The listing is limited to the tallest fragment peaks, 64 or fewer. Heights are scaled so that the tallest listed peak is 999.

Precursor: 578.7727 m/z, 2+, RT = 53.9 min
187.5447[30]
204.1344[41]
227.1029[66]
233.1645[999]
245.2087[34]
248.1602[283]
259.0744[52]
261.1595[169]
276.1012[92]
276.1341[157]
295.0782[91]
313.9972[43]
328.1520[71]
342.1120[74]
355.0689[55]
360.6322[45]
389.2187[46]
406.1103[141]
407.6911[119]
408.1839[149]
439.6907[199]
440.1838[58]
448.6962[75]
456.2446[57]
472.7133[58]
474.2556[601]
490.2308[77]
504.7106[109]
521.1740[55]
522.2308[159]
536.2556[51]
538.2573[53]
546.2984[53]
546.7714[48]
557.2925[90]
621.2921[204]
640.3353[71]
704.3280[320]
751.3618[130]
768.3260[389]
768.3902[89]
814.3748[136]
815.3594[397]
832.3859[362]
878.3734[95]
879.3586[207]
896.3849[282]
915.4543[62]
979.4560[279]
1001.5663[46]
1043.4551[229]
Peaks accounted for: 248.1602 [y2+]; 474.2556 [y4+]; 621.2921 [y5+]; 768.3260 [y6+]; 896.3849 [y7+]; 448.6962 [y7++]; 1043.4551 [y8+]; 522.2308 [y8++]; 261.1595 [b2+]; 389.2187 [b3+]; 536.2556 [b4+]; 456.2446 [y4-H2O+]; 557.2925 [y5-CH4SO+]; 704.3280 [y6-CH4SO+]; 832.3859 [y7-CH4SO+]; 878.3734 [y7-H2O+]; 879.3586 [y7-NH3+]; 439.6907 [y7-H2O++]; 440.1838 [y7-NH3++]; 979.4560 [y8-CH4SO+]; 490.2308 [y8-CH4SO++]; 233.1645 [a2+]; 546.7714 [precursor-CH4SO++]; 227.1029 [internal-PE]; 276.1012 [internal-QM(+15.99)]; 276.1341 [internal-FQ]; 295.0782 [internal-M(+15.99)M(+15.99)]; 328.1520 [internal-PET]; 521.1740 [internal-M(+15.99)M(+15.99)PE]
Proposed peptides:
1) IFQM(+15.99)M(+15.99)PETK: very strong, 99%
Matched intensity: 75% | Cleavages seen: 6 of 8 | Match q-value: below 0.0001 | Protein match: Outer membrane protein OmpH (ompH, Q8KFR8) | Location: 55-63 | Taxon: Chlorobaculum tepidum | Neutral mass: 1155.531 Da

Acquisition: The sample is from Chlorobaculum tepidum TLS. The sample was digested using trypsin. For these spectra the fragmentation method was HCD.